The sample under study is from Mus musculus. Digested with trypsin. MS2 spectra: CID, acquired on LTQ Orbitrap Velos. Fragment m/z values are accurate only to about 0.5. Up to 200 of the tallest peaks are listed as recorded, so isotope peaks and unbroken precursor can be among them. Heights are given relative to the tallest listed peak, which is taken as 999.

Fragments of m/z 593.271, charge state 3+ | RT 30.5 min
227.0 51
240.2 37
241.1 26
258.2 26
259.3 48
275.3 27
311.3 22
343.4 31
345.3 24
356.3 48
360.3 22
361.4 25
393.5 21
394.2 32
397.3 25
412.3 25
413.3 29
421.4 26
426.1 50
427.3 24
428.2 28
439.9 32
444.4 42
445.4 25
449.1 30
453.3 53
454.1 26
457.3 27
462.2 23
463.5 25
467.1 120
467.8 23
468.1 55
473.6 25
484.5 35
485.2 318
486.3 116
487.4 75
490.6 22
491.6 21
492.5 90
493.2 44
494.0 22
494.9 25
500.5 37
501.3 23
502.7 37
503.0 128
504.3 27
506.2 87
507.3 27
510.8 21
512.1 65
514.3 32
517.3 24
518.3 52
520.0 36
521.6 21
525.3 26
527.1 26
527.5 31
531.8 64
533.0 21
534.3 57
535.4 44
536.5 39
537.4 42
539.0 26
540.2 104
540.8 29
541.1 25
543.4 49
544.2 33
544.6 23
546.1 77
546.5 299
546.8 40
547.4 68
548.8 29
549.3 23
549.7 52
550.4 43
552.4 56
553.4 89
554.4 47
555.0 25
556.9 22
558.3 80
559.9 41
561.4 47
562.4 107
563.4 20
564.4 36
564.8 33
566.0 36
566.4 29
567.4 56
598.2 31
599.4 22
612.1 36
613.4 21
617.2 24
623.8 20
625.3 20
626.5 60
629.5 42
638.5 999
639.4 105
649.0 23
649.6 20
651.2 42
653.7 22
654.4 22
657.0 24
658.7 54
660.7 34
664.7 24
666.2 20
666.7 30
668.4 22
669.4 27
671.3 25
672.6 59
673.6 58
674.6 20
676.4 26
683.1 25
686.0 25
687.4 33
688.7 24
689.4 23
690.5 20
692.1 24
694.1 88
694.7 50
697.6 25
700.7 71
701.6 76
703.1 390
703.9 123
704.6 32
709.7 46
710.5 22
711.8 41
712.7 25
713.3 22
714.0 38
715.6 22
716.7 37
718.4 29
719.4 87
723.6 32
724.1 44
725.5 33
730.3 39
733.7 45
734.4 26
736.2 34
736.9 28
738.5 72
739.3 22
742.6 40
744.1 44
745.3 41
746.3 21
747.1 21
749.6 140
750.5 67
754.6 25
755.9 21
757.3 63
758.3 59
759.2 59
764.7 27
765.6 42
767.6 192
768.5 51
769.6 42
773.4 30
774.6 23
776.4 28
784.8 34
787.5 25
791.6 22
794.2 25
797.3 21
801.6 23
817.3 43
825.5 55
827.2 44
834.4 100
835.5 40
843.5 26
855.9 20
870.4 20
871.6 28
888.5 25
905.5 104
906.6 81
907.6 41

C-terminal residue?
Lysine, symbol K.

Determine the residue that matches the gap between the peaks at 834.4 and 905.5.
Spacing 71.1 -> alanine (A), residue mass 71.0.

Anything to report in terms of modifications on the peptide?
The answer is no.

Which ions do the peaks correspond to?
719.4 [y6], 834.4 [y7 +D], 905.5 [y8 +A], 503.0 [y9++ +V], 546.5 [y10++ +S], 638.5 [y12++ +IA], 703.1 [y13++ +E], 767.6 [y14++ +E], 485.2 [b4-H2O], 486.3 [b4-H2O isotope], 835.5 [y7 isotope]

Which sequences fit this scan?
{"EDEEIASVADAEEDKK": 0.99}

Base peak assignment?
The ion y12++ gives the peak at m/z 638.5; it corresponds to the last 12 residues (IASVADAEEDKK), charge 2+.